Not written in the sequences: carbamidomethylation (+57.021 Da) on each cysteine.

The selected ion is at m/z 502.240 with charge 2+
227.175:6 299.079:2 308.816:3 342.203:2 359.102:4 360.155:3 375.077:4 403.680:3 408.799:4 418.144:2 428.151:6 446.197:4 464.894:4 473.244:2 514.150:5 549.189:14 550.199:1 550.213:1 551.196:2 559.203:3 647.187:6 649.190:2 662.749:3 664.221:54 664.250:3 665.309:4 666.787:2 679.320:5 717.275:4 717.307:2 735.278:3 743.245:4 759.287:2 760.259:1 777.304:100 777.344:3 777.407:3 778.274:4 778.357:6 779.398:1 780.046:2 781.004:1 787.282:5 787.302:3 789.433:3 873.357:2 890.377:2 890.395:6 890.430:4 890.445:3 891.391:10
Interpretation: LLLDMY(ph)R
Estimated confidence: 0.95
Other candidates: IILDMY(ph)R, probability 0.05
Modifications: phosphorylation on Y6
Share of listed intensity explained: 60%
Precursor neutral mass: 1002.465 Da
Residues the ladder does not order: Y6-R7
Fragment ions (best match): b2 227.175, int(LLD) 342.203, int(MY(ph)) 375.077, y2 418.144, int(LLDM) 473.244, y3 549.189, y4-NH3 647.187, y4 664.221, y5-H2O 759.287, y5-NH3 760.259, y5 777.304, y6-NH3 873.357, y6 890.377

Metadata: Sample organism: Homo sapiens. The digest was prepared with trypsin.